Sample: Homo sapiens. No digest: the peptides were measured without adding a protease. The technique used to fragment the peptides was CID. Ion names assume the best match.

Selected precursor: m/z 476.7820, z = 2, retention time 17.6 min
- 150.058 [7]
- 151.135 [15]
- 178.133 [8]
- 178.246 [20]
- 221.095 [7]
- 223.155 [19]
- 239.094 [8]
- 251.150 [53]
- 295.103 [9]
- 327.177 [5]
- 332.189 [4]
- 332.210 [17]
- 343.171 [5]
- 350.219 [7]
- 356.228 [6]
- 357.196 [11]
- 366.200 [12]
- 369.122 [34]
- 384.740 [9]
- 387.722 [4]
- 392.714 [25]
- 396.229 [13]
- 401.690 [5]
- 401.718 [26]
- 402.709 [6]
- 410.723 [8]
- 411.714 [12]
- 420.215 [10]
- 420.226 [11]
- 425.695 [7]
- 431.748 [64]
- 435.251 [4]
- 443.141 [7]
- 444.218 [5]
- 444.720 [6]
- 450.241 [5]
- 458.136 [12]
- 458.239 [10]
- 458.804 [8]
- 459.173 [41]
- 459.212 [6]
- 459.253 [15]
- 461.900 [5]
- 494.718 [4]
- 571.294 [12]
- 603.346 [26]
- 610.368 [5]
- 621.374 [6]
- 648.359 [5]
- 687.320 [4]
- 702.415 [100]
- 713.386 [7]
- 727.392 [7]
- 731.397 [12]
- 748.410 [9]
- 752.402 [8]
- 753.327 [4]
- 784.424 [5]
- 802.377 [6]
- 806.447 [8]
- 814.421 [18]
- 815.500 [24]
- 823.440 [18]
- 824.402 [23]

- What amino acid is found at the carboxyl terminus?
  That is lysine (K).

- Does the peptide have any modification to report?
  No reportable modification.

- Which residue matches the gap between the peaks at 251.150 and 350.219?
  Here the gap is 99.069, a match for valine (V) with its residue mass of 99.068.

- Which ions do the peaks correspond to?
  y6 603.346, y7 +V 702.415, y8 +L 815.500, b2 +HL 251.150, b3 +V 350.219, b6 +SAI 621.374, b8 +GQ 806.447, b3-H2O 332.210, a2 223.155

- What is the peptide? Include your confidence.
  * HLVSAIGQK (confidence 99%)
Probable co-eluting peptide: HSRPPGVAM/2 at m/z 476.25, with y1 150.058, y2 221.095, y6 571.294, y7 727.392, b7 731.397, y8 814.421